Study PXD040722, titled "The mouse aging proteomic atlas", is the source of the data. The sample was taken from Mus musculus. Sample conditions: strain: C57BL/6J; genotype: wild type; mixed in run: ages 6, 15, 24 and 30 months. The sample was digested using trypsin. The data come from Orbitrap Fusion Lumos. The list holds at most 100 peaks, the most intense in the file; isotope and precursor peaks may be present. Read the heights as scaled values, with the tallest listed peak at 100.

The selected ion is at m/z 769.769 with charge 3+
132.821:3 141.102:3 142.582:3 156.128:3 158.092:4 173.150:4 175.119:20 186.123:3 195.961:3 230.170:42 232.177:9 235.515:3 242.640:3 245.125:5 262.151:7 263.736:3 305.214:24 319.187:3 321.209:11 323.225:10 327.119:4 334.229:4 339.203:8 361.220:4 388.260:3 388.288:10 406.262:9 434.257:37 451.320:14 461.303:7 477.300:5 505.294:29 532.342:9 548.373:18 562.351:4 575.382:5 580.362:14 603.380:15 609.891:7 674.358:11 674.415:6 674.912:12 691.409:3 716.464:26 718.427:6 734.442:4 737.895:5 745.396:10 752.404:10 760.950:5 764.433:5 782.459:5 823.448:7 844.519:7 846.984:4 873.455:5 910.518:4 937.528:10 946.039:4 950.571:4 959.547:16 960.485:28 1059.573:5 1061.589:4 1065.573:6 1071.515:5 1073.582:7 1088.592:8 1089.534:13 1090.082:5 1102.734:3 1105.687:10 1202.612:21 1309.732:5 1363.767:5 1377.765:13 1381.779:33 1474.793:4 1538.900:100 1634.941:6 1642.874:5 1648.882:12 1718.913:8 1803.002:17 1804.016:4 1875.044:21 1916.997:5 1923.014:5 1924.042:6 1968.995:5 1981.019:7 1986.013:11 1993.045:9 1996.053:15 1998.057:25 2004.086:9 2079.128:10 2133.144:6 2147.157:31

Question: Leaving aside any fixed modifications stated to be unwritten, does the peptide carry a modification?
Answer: Yes, the following: a TMTpro tag on the N-terminus and a TMTpro tag on K5.

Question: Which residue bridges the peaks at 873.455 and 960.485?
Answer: The two peaks differ by 87.030; this matches serine (S), residue mass 87.032.

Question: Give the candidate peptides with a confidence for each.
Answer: [TMTpro]-EAPAK[TMTpro]LESQAGQQVSR
Confidence: near certain, 99%
Alternative assignments: none

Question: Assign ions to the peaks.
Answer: {"175.119": "y1", "262.151": "y2", "361.220": "y3", "674.358": "y6", "745.396": "y7", "873.455": "y8", "960.485": "y9", "1089.534": "y10", "1202.612": "y11", "1803.002": "y14", "937.528": "y15(2+)", "434.257": "b1", "505.294": "b2", "1105.687": "b5", "609.891": "b6(2+)", "674.415": "b7(2+)", "158.092": "y1-NH3", "245.125": "y2-NH3", "1071.515": "y10-H2O", "406.262": "a1", "477.300": "a2", "305.214": "cleaved tag", "1804.016": "y14 iso1"}

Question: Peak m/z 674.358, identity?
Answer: m/z 674.358 represents y6, namely the last 6 residues (GQQVSR), charge 1+.

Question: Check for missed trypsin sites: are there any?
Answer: Cleavage did not occur after K5; the total is 1.

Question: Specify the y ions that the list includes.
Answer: y1, y2, y3, y6, y7, y8, y9, y10, y11, y14 and y15.

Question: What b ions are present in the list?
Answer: b1, b2, b5, b6 and b7.